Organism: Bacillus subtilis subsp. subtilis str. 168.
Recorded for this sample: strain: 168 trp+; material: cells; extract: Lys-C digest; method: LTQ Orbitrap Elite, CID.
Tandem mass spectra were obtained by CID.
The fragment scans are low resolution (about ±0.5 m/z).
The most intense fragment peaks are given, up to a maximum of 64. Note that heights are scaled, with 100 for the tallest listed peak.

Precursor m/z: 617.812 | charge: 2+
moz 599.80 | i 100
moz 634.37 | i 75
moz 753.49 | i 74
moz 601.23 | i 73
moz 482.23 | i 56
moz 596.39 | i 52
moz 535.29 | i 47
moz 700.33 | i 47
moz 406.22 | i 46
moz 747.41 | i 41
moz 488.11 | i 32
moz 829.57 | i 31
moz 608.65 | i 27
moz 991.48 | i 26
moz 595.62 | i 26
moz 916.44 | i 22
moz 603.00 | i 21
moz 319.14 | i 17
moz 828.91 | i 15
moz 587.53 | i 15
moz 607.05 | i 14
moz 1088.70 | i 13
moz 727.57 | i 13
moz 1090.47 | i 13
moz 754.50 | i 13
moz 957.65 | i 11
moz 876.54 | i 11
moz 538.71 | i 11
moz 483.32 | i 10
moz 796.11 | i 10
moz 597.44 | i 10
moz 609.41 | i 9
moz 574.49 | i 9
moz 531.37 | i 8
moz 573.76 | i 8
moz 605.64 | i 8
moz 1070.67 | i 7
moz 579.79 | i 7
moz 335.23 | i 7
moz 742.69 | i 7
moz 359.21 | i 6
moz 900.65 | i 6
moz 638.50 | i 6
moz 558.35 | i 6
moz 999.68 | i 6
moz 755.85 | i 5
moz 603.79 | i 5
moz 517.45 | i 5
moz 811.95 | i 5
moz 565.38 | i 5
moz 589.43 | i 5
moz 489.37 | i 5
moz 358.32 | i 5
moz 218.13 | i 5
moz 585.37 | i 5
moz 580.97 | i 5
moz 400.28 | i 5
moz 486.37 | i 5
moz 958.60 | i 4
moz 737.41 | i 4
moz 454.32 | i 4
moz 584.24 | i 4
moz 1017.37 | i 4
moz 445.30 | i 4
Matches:
* (+43.01)-TVDEIVESTAK: 90%
Molecular formula: C51H87N13O22; Theoretical neutral mass: 1233.6089 Da; Matched intensity: 42%; Backbone bonds with an ion: 9 of 10; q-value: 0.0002; Source protein: Phosphoglucomutase (pgcA, P18159); Protein positions: 571-581; Precursor neutral mass: 1233.609 Da; Order not shown by the fragments: A10-K11
Fragment assignments: 634.37 (y6), 601.23 (b5), 535.29 (y5), 700.33 (b6), 406.22 (y4), 747.41 (y7), 488.11 (b4), 608.65 (p-H2O++), 991.48 (y9), 916.44 (b8), 319.14 (y3), 1090.47 (y10), 876.54 (y8), 359.21 (b3), 218.13 (y2), 1017.37 (b9)